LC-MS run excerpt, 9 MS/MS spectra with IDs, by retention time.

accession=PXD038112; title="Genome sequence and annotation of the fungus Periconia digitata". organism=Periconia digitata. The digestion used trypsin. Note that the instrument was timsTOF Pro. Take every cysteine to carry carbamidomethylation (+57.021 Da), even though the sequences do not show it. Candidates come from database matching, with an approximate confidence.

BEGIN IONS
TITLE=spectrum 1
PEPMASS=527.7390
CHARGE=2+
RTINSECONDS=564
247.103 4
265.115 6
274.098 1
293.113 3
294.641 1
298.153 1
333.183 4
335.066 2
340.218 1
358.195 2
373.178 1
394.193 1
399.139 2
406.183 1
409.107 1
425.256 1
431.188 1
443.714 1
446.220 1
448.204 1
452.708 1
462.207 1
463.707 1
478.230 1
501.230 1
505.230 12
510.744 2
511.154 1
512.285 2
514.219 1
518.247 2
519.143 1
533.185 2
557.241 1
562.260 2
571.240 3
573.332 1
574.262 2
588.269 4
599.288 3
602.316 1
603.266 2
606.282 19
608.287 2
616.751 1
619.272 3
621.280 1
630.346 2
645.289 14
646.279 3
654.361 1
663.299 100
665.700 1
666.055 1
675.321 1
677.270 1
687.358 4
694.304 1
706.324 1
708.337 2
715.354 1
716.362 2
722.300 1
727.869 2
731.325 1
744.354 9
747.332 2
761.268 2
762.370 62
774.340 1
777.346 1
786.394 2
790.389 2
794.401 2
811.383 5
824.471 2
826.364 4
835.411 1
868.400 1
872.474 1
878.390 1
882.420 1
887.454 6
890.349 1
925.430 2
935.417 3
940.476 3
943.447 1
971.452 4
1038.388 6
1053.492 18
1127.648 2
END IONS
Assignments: a2 at 265.115 | b2 at 293.113 | y6-18^2+ at 294.641 | y3 at 333.183 | y8-17^2+ at 373.178 | b4-18 at 431.188 | y4 at 448.204 | y5 at 505.230 | y6-18 at 588.269 | y6 at 606.282 | y7-18 at 645.289 | y7-17 at 646.279 | y7 at 663.299 | a7 at 694.304 | b7 at 722.300 | y8-18 at 744.354 | y8 at 762.370 | y9 at 925.430
First choice: EYVGTGDTGR
Confidence in the match: almost certain, 99%
Modifications: none
Formula: C43H67N13O18
Theoretical neutral mass: 1053.4727 Da
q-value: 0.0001
Organism: Periconia digitata
Order taken from the database: T8-R10

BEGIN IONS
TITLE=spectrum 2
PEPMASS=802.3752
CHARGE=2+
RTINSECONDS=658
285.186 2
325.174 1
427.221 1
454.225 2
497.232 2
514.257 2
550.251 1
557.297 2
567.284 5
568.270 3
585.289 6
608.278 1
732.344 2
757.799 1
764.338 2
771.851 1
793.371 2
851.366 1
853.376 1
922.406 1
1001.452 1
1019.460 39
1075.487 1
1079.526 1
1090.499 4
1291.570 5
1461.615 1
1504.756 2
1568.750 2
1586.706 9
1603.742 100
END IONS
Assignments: b5 at 427.221 | b6-17 at 497.232 | b6 at 514.257 | a7 at 557.297 | b7-18 at 567.284 | b7-17 at 568.270 | b7 at 585.289 | y8 at 764.338 | p-18^2+ at 793.371 | y9 at 851.366 | y10 at 922.406 | y11-18 at 1001.452 | y11 at 1019.460 | y12 at 1090.499 | y14 at 1291.570 | p at 1603.742
First choice: AAGLNSAPASSGDEAGTK
Confidence in the match: highly likely, 90%
Modifications: none
Formula: C64H106N20O28
Theoretical neutral mass: 1602.7485 Da
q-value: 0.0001
Organism: Periconia digitata
Order taken from the database: A1-L4, S11-K18

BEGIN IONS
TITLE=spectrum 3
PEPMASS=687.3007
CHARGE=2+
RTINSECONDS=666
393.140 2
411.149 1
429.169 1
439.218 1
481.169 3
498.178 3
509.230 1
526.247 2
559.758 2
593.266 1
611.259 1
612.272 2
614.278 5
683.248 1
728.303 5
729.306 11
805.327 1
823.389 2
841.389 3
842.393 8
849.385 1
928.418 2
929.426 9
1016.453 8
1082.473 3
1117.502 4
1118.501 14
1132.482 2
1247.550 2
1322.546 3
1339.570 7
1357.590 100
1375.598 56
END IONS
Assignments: y3 at 439.218 | y4 at 526.247 | y6 at 728.303 | y7 at 841.389 | y8 at 928.418
First choice: QETSSIDSSYEK
Confidence in the match: highly likely, 90%
Modifications: none
Formula: C56H88N14O26
Theoretical neutral mass: 1372.5994 Da
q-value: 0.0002
Organism: Periconia digitata
Order taken from the database: Q1-S4, D7-S8, Y10-K12

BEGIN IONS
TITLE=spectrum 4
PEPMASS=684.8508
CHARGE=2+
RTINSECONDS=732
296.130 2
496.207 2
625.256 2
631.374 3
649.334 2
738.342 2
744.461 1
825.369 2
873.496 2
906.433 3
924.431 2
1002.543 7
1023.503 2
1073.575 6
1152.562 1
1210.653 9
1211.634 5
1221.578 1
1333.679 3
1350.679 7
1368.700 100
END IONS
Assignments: b3 at 296.130 | b5 at 496.207 | b6 at 625.256 | y6 at 631.374 | y12^2+ at 649.334 | b7 at 738.342 | y7 at 744.461 | b8 at 825.369 | y8 at 873.496 | b9-18 at 906.433 | b9 at 924.431 | y9 at 1002.543 | b10 at 1023.503 | y10 at 1073.575 | y11 at 1210.653 | p at 1368.700
First choice: ASHAEELSVVQAK
Confidence in the match: almost certain, 99%
Modifications: none
Formula: C58H97N17O21
Theoretical neutral mass: 1367.7045 Da
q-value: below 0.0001
Organism: Periconia digitata
Order taken from the database: Q11-K13

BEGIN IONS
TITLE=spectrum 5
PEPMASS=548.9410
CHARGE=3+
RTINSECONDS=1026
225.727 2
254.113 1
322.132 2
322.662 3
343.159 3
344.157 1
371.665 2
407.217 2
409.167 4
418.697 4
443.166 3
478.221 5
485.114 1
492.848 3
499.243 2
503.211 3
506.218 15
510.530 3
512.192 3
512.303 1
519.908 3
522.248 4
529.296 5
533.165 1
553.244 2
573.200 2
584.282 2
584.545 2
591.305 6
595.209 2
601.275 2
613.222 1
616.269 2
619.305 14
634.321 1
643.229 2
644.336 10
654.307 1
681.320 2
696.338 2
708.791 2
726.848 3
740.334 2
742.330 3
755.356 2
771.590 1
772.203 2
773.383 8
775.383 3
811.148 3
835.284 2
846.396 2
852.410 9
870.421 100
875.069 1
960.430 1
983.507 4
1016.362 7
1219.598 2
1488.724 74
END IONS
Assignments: PSSA internal at 343.159 | SSAY internal at 409.167 | b6 at 499.243 | PSSAY internal at 506.218 | y4 at 529.296 | PSSAYI internal at 619.305 | y5 at 644.336 | y12^2+ at 696.338 | y6-18 at 755.356 | y6 at 773.383 | b8 at 775.383 | y7-18 at 852.410 | y7 at 870.421 | y8 at 983.507 | y13 at 1488.724
First choice: GVPSSAYIPEDERPK
Confidence in the match: almost certain, 99%
Modifications: none
Formula: C72H113N19O25
Theoretical neutral mass: 1643.8155 Da
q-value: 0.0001
Organism: Periconia digitata
Order taken from the database: G1-V2, S4-A6, E12-K15

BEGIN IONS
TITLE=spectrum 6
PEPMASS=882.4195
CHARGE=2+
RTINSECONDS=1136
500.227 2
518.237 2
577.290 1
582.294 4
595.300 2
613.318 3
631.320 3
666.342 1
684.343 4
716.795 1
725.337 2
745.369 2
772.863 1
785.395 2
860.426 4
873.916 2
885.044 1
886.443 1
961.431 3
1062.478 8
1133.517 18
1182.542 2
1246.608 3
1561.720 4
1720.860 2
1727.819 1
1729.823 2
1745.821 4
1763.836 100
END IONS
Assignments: b5-18 at 500.227 | b5 at 518.237 | y5 at 582.294 | b6-18 at 613.318 | b6 at 631.320 | b7-18 at 684.343 | y6 at 745.369 | y14-17^2+ at 772.863 | b8-18 at 785.395 | p-17^2+ at 873.916 | b9-18 at 886.443 | y8 at 961.431 | y9 at 1062.478 | y10 at 1133.517 | b11 at 1182.542 | y11 at 1246.608 | y14 at 1561.720 | p at 1763.836
First choice: TTIDSIATTDYPNSHK
Confidence in the match: highly likely, 90%
Modifications: none
Formula: C75H118N20O29
Theoretical neutral mass: 1762.8374 Da
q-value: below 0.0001
Organism: Periconia digitata
Order taken from the database: I3-S5, T9-D10, P12-K16

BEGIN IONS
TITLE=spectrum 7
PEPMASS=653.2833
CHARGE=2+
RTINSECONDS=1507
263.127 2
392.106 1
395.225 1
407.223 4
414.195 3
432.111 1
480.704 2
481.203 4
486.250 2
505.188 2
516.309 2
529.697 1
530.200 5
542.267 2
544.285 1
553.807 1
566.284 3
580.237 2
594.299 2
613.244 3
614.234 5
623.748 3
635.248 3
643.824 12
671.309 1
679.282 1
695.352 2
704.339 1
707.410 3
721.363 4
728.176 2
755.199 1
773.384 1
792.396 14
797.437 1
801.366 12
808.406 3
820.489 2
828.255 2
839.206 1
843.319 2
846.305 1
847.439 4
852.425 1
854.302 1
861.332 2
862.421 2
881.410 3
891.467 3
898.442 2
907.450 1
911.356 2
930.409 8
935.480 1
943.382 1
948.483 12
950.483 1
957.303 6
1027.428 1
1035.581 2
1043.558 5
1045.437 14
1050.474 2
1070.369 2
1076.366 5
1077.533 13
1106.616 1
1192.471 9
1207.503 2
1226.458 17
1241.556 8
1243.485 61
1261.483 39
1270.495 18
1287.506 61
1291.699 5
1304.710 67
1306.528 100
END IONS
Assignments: y3 at 395.225 | b4 at 505.188 | y7 at 801.366 | y8 at 930.409 | y9-18 at 1027.428 | y9 at 1045.437 | y10 at 1192.471
First choice: LM(ox)DEFGSDFTK
Confidence in the match: highly likely, 90%
Modifications: oxidation on M2
Formula: C57H84N12O21S
Theoretical neutral mass: 1304.5595 Da
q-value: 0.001
Organism: Periconia digitata
Order taken from the database: F5-D8, F9-K11

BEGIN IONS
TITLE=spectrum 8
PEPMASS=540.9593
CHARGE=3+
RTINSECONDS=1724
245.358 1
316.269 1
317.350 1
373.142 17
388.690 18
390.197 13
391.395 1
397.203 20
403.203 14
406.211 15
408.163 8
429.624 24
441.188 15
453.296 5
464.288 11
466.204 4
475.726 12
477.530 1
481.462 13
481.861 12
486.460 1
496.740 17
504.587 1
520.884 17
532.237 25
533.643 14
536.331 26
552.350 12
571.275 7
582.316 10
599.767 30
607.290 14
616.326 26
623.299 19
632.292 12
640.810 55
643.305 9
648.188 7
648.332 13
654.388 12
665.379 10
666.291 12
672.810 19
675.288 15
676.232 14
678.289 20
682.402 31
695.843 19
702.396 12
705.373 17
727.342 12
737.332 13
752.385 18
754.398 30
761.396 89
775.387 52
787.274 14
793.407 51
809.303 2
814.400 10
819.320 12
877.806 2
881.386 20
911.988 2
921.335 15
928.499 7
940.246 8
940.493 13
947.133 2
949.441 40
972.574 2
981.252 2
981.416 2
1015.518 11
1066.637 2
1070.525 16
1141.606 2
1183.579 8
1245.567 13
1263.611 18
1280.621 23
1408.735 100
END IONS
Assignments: y6-17^2+ at 388.690 | y6^2+ at 397.203 | b5 at 552.350 | y10-17^2+ at 632.292 | y10^2+ at 640.810 | y5-17 at 648.332 | y11-18^2+ at 695.843 | y12-18^2+ at 752.385 | y12^2+ at 761.396 | y6-18 at 775.387 | y6 at 793.407 | y7 at 940.493 | y9 at 1183.579 | y10-17 at 1263.611 | y10 at 1280.621 | y11 at 1408.735
First choice: VLKPNEFQEFELK
Confidence in the match: almost certain, 98%
Modifications: none
Formula: C76H117N17O22
Theoretical neutral mass: 1619.8559 Da
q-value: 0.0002
Organism: Periconia digitata
Order taken from the database: Q8-K13

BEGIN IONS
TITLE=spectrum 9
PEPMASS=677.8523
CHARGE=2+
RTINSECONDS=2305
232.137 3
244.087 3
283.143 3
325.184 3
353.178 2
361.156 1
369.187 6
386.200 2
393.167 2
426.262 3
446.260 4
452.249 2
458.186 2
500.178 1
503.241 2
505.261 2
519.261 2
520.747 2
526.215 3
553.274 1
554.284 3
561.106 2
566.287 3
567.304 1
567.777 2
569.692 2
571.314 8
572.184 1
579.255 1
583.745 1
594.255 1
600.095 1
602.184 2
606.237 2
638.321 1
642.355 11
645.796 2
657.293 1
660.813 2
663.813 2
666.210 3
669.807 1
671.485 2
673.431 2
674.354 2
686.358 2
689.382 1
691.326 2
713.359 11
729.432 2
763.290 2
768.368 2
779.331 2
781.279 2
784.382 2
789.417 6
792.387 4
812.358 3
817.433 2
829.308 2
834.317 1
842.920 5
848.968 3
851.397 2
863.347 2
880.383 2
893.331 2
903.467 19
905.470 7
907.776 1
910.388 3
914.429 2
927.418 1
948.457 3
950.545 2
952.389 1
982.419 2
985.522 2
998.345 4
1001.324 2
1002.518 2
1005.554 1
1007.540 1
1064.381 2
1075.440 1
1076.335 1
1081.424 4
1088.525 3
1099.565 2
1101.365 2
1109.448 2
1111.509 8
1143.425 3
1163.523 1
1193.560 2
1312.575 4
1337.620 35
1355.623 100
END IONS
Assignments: y2 at 232.137 | a4 at 325.184 | b4 at 353.178 | y7-18^2+ at 386.200 | b5 at 452.249 | y5-17 at 554.284 | b6 at 566.287 | y5 at 571.314 | y6 at 642.355 | b7 at 713.359 | b8 at 784.382 | y7 at 789.417 | y8 at 903.467 | y9-17 at 985.522 | y9 at 1002.518
First choice: (pyro)-QIGAVNFAPLEGR
Confidence in the match: almost certain, 99%
Modifications: cyclisation to pyroglutamate on the N-terminus
Formula: C61H95N17O18
Theoretical neutral mass: 1353.7041 Da
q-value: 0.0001
Organism: Periconia digitata
Order taken from the database: Q1-A4, P9-E11, G12-R13